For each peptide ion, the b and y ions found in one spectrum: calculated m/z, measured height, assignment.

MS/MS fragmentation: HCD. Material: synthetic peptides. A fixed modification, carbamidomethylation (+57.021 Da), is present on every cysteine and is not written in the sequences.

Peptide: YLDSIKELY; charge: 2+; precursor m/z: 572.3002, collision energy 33
182.081	100	y1
277.155	82	b2
295.165	16	y2
392.182	31	b3
424.208	3	y3
425.221	4	b7++
479.214	17	b4
481.763	1	b8++
490.769	1	y8++
552.303	86	y4
592.298	6	b5
665.387	18	y5
720.393	4	b6
752.419	25	y6
849.435	53	b7
867.446	82	y7
962.519	20	b8
980.530	20	y8

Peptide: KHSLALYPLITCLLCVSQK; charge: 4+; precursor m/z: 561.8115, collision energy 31
147.113	7	y1
233.642	1	b4++
266.161	4	b2
275.171	5	y2
311.155	9	y5++
325.703	4	b6++
362.203	33	y3
367.697	8	y6++
407.235	10	b7++
413.248	1	b11+++
424.239	1	y7++
455.761	22	b8++
461.272	26	y4
466.277	1	b4
504.254	2	y8++
512.303	39	b9++
537.314	6	b5
568.845	30	b10++
619.369	16	b11++
621.302	100	y5
650.398	21	b6
657.358	1	b17+++
699.384	18	b12++
716.389	11	y12++
734.387	58	y6
755.926	9	b13++
797.920	1	y13++
812.468	3	b14++
813.462	30	b7
847.471	19	y7
910.515	1	b8
1007.501	9	y8
1023.599	16	b9
1108.549	13	y9
1136.683	4	b10
1221.633	4	y10
1237.730	2	b11

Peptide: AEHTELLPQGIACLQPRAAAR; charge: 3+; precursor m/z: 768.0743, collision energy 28
175.119	4	y1
338.146	13	b3
439.194	6	b4
568.236	9	b5
642.354	1	y12++
681.320	16	b6
754.909	100	y14++
794.404	19	b7
811.451	30	y15++
867.993	23	y16++
932.515	24	y17++
983.039	30	y18++

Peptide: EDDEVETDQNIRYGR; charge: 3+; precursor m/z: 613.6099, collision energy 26
175.119	1	y1
245.077	12	b2
276.156	1	y4++
332.698	1	y5++
360.104	3	b3
389.720	1	y6++
395.204	1	y3
453.749	8	y7++
489.146	4	b4
511.262	9	y8++
561.786	37	y9++
588.215	2	b5
626.307	100	y10++
675.842	46	y11++
717.257	1	b6
740.363	10	y12++
797.876	18	y13++
855.390	4	y14++

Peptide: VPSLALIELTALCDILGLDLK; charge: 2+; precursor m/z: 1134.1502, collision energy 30
147.113	30	y1
197.128	17	b2
260.197	80	y2
284.160	26	b3
375.224	20	y3
397.245	26	b4
468.282	100	b5
488.308	18	y4
545.329	93	y5
581.366	82	b6
658.413	59	y6
694.450	60	b7
771.497	56	y7
823.492	22	b8
886.524	18	y8
1046.555	79	y9
1159.639	29	y10
1230.676	59	y11
1331.724	85	y12
1444.808	31	y13
1573.851	73	y14
1686.935	25	y15

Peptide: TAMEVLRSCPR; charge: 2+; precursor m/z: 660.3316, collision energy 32
173.092	94	b2
175.119	100	y1
272.172	42	y2
304.133	26	b3
432.202	24	y3
433.175	54	b4
444.248	71	y7++
519.234	77	y4
532.244	17	b5
574.289	46	y9++
801.429	20	b7
1048.491	61	b9
1145.544	26	b10

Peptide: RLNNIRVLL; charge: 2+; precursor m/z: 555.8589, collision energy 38
132.102	18	y1
245.186	19	y2
249.643	3	b4++
270.192	7	b2
306.185	8	b5++
384.235	100	b3
433.770	15	b7++
490.312	16	b8++
498.278	83	b4
500.355	10	y4
611.362	33	b5
613.440	10	y5
727.482	12	y6
841.525	53	y7
954.609	37	y8

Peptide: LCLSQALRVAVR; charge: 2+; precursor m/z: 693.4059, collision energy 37
175.119	100	y1
274.122	58	b2
274.187	4	y2
345.224	6	y3
387.206	5	b3
444.293	11	y4
471.763	6	b8++
474.238	4	b4
500.307	7	y9++
556.849	11	y10++
636.864	15	y11++
784.515	4	y7
942.519	9	b8
999.606	9	y9
1041.587	4	b9
1112.625	12	b10
1211.693	14	b11

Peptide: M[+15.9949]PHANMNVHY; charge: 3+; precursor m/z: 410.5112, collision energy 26
182.081	56	y1
191.581	4	b3++
227.099	7	b4++
284.121	19	b5++
319.140	82	y2
332.150	12	y5++
382.154	14	b3
389.171	58	y6++
418.208	53	y3
453.191	7	b4
493.219	24	y8++
524.726	5	b9++
532.251	100	y4
541.745	45	y9++
567.234	56	b5
663.292	28	y5
698.275	9	b6
777.335	9	y6
812.318	9	b7
848.372	11	y7
911.386	5	b8

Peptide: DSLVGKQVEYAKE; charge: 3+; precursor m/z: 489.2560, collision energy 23
148.060	99	y1
203.066	21	b2
276.155	10	y2
316.150	14	b3
415.219	7	b4
510.256	13	y4
526.275	73	y9++
575.809	100	y10++
632.351	44	y11++
728.394	7	b7

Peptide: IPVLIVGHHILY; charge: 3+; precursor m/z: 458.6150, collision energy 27
182.081	57	y1
211.144	8	b2
295.165	15	y2
310.213	25	b3
341.687	1	y5++
370.198	1	y6++
408.249	1	y3
415.268	1	b8++
419.732	2	y7++
423.297	18	b4
476.274	4	y8++
483.798	100	b9++
532.816	9	y9++
536.381	5	b5
540.340	65	b10++
545.308	6	y4
582.350	8	y10++
596.882	7	b11++
630.877	44	y11++
635.449	1	b6
682.367	2	y5
692.471	1	b7
739.389	10	y6
829.529	6	b8
838.457	10	y7
951.541	8	y8
966.588	10	b9
1064.625	9	y9
1079.672	1	b10
1163.693	1	y10